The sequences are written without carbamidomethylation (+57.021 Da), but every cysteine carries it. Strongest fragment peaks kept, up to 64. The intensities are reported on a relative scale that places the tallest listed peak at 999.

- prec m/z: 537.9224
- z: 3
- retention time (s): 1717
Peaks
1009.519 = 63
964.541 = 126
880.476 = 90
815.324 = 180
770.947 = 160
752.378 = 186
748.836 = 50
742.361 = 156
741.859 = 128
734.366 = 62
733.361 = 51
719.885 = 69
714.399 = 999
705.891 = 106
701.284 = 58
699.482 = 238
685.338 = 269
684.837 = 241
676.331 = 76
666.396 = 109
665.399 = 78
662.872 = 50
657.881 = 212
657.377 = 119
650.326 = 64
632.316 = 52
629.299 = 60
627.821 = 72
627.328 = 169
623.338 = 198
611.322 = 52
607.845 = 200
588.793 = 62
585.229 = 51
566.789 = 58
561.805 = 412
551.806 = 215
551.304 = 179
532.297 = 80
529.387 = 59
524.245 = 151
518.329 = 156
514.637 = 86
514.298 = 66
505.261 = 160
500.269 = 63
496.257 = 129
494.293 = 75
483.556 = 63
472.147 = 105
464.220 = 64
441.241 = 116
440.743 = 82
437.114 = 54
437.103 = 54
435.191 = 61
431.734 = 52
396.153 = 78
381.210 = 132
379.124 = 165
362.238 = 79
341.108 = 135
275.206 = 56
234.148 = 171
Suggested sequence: ENDMLEKEEIFSK
Confidence in the match: high
PTMs: none
Matched intensity: 39%
Bond coverage: 11 of 12
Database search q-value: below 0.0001
Order taken from the database: S12-K13
Labelled peaks: 234.15 is y2; 341.11 is b3-H2O; 381.21 is y3; 431.73 is y7-H2O^2; 440.74 is y7^2; 472.15 is b4-H2O; 494.29 is y4; 496.26 is y8-H2O^2; 500.27 is int LEKE; 505.26 is y8^2; 561.81 is y9^2; 585.23 is b5-H2O; 623.34 is y5; 627.33 is y10^2; 676.33 is y11-NH3^2; 684.84 is y11^2; 685.34 is y11^2+i; 734.37 is y6-H2O; 741.86 is y12^2; 742.36 is y12^2+i; 752.38 is y6; 880.48 is y7; 1009.52 is y8

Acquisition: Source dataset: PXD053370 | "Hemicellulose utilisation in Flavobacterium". Sample from Flavobacterium sp. F52. Sample conditions: material: whole cells; medium: minimal A medium with glucose. The protease here was trypsin. Instrument used: Orbitrap Fusion.